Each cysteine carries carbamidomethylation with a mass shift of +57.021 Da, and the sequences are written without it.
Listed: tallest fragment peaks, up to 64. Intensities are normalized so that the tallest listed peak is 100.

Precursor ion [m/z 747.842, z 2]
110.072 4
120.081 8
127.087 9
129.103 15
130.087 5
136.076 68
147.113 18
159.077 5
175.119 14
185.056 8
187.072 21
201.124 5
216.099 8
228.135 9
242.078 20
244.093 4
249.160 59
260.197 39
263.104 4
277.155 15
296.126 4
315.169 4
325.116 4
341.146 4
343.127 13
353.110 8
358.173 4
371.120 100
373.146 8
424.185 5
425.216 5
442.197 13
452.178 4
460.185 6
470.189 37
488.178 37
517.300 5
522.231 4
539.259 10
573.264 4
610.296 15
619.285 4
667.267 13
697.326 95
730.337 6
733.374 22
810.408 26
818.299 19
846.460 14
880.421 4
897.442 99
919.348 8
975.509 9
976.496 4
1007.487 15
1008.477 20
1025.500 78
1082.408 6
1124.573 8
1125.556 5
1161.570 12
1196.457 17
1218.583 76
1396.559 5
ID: SN[-17.0265]GEVQSISANSYR
How sure: 70%
Neutral mass: 1493.669 Da
Peak identities:
110.072 4 none
120.081 8 none
127.087 9 none
129.103 15 none
130.087 5 none
136.076 68 Imm-Y
147.113 18 none
159.077 5 int SA
175.119 14 y1
185.056 8 b2
187.072 21 int GE
201.124 5 int SI
216.099 8 int QS
228.135 9 int VQ
242.078 20 b3
244.093 4 none
249.160 59 none
260.197 39 none
263.104 4 none
277.155 15 none
296.126 4 none
315.169 4 int VQS
325.116 4 none
341.146 4 none
343.127 13 a4
353.110 8 b4-18
358.173 4 none
371.120 100 b4
373.146 8 none
424.185 5 none
425.216 5 y3
442.197 13 a5
452.178 4 b5-18
460.185 6 none
470.189 37 b5
488.178 37 none
517.300 5 none
522.231 4 y4-17
539.259 10 y4
573.264 4 none
610.296 15 y5
619.285 4 none
667.267 13 b7-18
697.326 95 y6
730.337 6 none
733.374 22 none
810.408 26 y7
818.299 19 none
846.460 14 none
880.421 4 y8-17
897.442 99 y8
919.348 8 none
975.509 9 none
976.496 4 none
1007.487 15 y9-18
1008.477 20 y9-17
1025.500 78 y9
1082.408 6 none
1124.573 8 y10
1125.556 5 none
1161.570 12 none
1196.457 17 none
1218.583 76 none
1396.559 5 none

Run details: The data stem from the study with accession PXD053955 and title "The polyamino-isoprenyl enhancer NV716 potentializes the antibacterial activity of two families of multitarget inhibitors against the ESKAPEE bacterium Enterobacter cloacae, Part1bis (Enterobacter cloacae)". Sample from Enterobacter cloacae. The protein sample was treated with trypsin for digestion. Instrument = Q Exactive Plus. Fragment m/z values are singly charged equivalents where a charge could be assigned, and as recorded otherwise.